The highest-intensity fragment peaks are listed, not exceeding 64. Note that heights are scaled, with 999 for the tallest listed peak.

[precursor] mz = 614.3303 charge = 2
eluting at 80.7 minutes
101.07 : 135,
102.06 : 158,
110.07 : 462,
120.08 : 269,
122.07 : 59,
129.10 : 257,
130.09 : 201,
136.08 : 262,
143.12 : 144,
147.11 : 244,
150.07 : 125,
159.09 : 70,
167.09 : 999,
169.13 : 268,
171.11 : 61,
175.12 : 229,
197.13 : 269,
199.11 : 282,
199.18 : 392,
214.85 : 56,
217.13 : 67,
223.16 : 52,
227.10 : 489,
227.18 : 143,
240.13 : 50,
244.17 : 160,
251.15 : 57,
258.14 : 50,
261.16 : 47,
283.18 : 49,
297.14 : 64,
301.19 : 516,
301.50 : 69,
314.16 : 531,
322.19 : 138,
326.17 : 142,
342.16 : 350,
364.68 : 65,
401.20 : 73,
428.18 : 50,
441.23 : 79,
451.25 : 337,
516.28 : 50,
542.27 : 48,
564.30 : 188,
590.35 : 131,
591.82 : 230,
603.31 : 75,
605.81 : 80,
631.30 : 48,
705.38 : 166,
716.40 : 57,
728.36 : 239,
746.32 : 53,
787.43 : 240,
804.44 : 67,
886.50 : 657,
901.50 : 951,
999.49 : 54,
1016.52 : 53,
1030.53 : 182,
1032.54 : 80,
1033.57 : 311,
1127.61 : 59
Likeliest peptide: H(cam)FVALSTNGPK - tentative, 55%; or (cam)-HFVALSTNGPK - speculative, 35%
Same sequence; the site is what is uncertain.
Measured neutral mass: 1226.646 Da
Fragment ions (best match): 110.07 is Imm-H | 120.08 is Imm-F | 129.10 is y1-H2O | 130.09 is y1-NH3 | 143.12 is internal-VA-CO | 147.11 is y1 | 167.09 is a1 | 171.11 is internal-VA | 244.17 is y2 | 283.18 is y3-H2O | 301.19 is y3 | 314.16 is a2 | 342.16 is b2 | 441.23 is b3 | 516.28 is y5 | 603.31 is y6 | 605.81 is prec-NH3++ | 716.40 is y7 | 787.43 is y8 | 886.50 is y9 | 1033.57 is y10

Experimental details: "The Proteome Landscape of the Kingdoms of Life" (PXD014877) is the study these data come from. For digestion, trypsin was used. Instrument = Q Exactive; fragmentation = HCD.